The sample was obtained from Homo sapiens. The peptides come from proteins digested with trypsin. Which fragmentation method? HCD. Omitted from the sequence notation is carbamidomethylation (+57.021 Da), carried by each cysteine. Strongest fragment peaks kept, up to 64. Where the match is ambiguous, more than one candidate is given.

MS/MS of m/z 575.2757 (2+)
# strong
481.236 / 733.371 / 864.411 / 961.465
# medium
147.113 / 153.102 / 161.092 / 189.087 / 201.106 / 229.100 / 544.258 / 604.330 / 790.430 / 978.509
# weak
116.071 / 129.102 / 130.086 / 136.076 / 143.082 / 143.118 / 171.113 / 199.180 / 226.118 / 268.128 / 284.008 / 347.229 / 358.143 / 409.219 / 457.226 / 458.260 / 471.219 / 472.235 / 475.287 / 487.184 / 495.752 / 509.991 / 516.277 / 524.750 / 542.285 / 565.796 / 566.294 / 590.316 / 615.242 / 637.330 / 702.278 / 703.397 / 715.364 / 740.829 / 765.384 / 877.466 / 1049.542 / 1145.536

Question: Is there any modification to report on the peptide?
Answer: No, nothing to report.

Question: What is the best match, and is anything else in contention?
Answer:
1. TSPMEEQSLK, very high

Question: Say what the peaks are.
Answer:
| m/z | ion |
|---|---|
| 129.102 | y1-H2O+ |
| 130.086 | y1-NH3+ |
| 147.113 | y1+ |
| 161.092 | a2+ |
| 189.087 | b2+ |
| 201.106 | PM-CO internal |
| 229.100 | PM internal |
| 268.128 | b3-H2O+ |
| 347.229 | y3+ |
| 358.143 | PME internal |
| 458.260 | y4-NH3+ |
| 472.235 | y8-H2O++ |
| 475.287 | y4+ |
| 481.236 | y8++ |
| 487.184 | PMEE internal |
| 524.750 | y9++ |
| 604.330 | y5+ |
| 615.242 | PMEEQ internal |
| 702.278 | PMEEQS internal |
| 715.364 | y6-H2O+ |
| 733.371 | y6+ |
| 864.411 | y7+ |
| 961.465 | y8+ |

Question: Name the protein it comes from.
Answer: Centrosome-associated protein CEP250 (CEP250, Q9BV73), residues 2131 to 2140.